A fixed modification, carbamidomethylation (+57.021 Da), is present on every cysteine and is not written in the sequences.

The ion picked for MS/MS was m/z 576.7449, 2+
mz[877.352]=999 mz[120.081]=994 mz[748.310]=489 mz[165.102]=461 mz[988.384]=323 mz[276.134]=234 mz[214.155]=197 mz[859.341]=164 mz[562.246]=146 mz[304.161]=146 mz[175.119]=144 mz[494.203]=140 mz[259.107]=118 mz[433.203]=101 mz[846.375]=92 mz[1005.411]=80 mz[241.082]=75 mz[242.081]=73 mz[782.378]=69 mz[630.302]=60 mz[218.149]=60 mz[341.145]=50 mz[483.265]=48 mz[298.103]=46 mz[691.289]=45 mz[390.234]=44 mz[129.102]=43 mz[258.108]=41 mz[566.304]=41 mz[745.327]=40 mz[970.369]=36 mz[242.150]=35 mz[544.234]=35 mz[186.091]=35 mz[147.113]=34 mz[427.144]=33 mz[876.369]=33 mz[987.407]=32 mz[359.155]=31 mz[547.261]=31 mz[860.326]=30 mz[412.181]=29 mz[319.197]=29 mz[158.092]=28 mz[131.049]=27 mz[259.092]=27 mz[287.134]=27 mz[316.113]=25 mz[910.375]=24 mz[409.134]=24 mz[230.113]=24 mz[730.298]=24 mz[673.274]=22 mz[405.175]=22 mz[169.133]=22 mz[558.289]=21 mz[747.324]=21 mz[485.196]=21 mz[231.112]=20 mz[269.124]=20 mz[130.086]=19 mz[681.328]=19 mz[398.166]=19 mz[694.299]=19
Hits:
1. FQEGQ[+0.9840]EEER (secure, 99%)
Mods: deamidation on Q5 | Theoretical neutral mass: 1151.4731 Da | Precursor error: +1.9 ppm | Bond coverage: 8 of 8 | Observed mass: 1151.475 Da
Fragment ions: 175.119 (y1 +R), 304.161 (y2 +E), 433.203 (y3 +E), 562.246 (y4 +E), 691.289 (y5 +Q[+0.9840]), 748.310 (y6 +G), 877.352 (y7 +E), 1005.411 (y8 +Q), 276.134 (b2 +FQ), 405.175 (b3 +E), 158.092 (y1-NH3), 287.134 (y2-NH3), 544.234 (y4-H2O), 673.274 (y5-H2O), 730.298 (y6-H2O), 859.341 (y7-H2O), 860.326 (y7-NH3), 987.407 (y8-H2O), 988.384 (y8-NH3), 494.203 (y8-H2O++), 259.107 (b2-NH3), 230.113 (internal QE-CO), 241.082 (internal Q[+0.9840]E-H2O), 258.108 (internal QE), 259.092 (internal Q[+0.9840]E), 298.103 (internal EGQ[+0.9840]-H2O), 316.113 (internal EGQ[+0.9840]), 120.081 (immonium F)

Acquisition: The sample originates from Homo sapiens. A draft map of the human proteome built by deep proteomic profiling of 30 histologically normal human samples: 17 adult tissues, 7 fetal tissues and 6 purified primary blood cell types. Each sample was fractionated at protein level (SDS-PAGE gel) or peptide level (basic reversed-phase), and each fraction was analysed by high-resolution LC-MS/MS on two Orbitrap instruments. Sample details: clinical group: histologically normal; time: adult; material: platelets; extract: SDS-PAGE gel protein fractionation; method: gel fractionation, LTQ Orbitrap Elite; fraction: 09. Digestion was done with trypsin. The technique used to fragment the peptides was HCD.